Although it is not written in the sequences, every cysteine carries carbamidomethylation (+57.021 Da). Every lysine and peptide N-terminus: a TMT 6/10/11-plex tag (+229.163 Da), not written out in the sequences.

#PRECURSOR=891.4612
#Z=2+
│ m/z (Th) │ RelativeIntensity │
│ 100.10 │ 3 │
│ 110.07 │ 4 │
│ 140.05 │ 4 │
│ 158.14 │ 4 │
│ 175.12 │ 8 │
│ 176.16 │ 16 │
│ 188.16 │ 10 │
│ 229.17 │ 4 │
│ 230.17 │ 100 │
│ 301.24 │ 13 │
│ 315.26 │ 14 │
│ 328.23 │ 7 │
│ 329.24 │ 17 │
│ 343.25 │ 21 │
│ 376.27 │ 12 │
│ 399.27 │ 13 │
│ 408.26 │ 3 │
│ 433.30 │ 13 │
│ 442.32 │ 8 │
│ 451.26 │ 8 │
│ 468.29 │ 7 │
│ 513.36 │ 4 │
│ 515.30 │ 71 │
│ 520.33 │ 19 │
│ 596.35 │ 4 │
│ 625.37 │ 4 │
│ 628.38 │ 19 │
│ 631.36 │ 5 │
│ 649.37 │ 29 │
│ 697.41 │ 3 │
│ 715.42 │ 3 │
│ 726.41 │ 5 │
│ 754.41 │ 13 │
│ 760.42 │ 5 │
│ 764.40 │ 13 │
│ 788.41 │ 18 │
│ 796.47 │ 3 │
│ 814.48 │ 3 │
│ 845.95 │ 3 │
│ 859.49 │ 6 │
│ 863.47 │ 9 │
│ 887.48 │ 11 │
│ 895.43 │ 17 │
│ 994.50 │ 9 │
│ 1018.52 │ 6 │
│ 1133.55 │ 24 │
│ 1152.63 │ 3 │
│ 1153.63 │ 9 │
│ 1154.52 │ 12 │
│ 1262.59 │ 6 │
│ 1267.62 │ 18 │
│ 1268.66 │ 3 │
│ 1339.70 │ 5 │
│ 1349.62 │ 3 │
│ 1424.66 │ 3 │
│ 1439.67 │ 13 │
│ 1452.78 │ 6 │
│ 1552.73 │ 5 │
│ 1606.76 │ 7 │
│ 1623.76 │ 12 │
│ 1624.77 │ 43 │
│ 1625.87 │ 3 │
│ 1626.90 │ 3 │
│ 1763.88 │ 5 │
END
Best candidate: LGDICVMDESGK
Assignment confidence: 0.99
PTMs: only the fixed ones
Precursor mass error: -1.5 ppm
Explained intensity: 62%
Backbone bonds with an ion: 10 of 11
Protein match: Acyl-CoA synthetase family member 2, mitochondrial (NEMVEDRAFT_v1g219471, A7SYF0)
Location: 440-451
Neutral mass: 1780.908 Da
Residues whose order the peaks leave open: G2-D3
Peak assignments: 376.27 y1, 433.30 y2, 520.33 y3, 649.37 y4, 764.40 y5, 895.43 y6, 994.50 y7, 1154.52 y8, 1267.62 y9, 1439.67 y11, 343.25 b1, 515.30 b3, 628.38 b4, 788.41 b5, 887.48 b6, 1018.52 b7, 1133.55 b8, 1262.59 b9, 1349.62 b10, 631.36 y4-18, 315.26 a1, 760.42 a5, 859.49 a6, 230.17 whole tag

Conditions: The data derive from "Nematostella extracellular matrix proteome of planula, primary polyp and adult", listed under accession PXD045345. The sample analysed here came from Nematostella vectensis. Sample details: material: decellularized mesoglea (extracellular matrix). Cleaved with trypsin. Note that the instrument was Q Exactive.